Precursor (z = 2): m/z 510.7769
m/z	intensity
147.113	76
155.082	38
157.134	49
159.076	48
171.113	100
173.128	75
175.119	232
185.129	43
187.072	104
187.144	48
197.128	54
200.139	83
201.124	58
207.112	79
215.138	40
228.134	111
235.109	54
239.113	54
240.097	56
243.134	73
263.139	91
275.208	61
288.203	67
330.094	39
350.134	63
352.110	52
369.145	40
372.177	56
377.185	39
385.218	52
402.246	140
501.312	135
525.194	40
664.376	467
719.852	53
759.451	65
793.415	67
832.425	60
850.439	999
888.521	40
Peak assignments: 159.076 -> int. GE-28, 171.113 -> b2, 175.119 -> y1, 187.072 -> int. GE, 200.139 -> a3, 228.134 -> b3, 263.139 -> int. YV, 288.203 -> y2, 350.134 -> int. GEY, 377.185 -> int. YVN, 385.218 -> y3-17, 402.246 -> y3, 501.312 -> y4, 664.376 -> y5, 793.415 -> y6, 832.425 -> y7-18, 850.439 -> y7
Assignment: GIGEYVNIR [99%]
PTMs: none; Chemical formula: C45H73N13O14; Precursor mass error: -0.7 ppm; Matched intensity: 70%; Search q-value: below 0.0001; Protein match: Pre-mRNA-splicing factor ATP-dependent RNA helicase PRP16 (DHX38, Q92620); Measured neutral mass: 1019.539 Da

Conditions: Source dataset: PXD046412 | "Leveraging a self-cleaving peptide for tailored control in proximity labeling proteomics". The sample analysed here came from Homo sapiens. Sample details: material: cells; extract: streptavidin pull-down of biotinylated proteins. The peptides come from proteins digested with trypsin. Mass spectrometer: Q Exactive HF. Fragment peaks have been charge-reduced to 1+ wherever their charge could be determined.